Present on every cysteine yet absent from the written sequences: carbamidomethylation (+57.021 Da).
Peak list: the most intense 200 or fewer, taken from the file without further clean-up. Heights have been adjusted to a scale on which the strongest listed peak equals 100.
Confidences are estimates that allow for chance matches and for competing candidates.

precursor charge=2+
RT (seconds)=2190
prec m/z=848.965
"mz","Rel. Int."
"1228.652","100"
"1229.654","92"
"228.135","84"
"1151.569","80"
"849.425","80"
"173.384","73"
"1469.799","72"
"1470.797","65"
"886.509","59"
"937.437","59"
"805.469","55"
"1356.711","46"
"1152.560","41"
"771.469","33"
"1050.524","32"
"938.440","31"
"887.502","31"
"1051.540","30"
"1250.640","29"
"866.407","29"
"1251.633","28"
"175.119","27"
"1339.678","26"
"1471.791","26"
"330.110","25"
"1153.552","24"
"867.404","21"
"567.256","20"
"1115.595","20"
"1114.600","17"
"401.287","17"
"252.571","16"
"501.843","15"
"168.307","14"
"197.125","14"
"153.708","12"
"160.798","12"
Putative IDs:
1. VQLQNDIDEQLLLR [99%]
Chemical formula: C73H125N21O25 | Protein match: alpha-amylase (FEAC_27480, A0A0D8FQG2) | Location: 27-40 | Residues whose order the peaks leave open: V1-Q2, D6-I7, E9-L11
Matched peaks: y1 = 175.119, y3 = 401.287, y6 = 771.469, y7 = 886.509, y9 = 1114.600, y10 = 1228.652, y11 = 1356.711, y12 = 1469.799, b2 = 228.135, y11-NH3 = 1339.678, y9 isotope = 1115.595, y10 isotope = 1229.654, y12 isotope = 1470.797, y12 2nd isotope = 1471.791
Likely co-fragmented peptide: MESVVTIAEVANYDR/2 at m/z 848.91, with y8 = 937.437, y9 = 1050.524, y10 = 1151.569, y11 = 1250.640

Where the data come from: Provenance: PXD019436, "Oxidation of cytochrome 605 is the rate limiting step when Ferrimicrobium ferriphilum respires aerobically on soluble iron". Taxonomy: Ferrimicrobium acidiphilum DSM 19497. Sample details: strain: DSM 19497; material: cells. Proteolytic enzyme: trypsin. Which instrument and fragmentation? Orbitrap Fusion and HCD.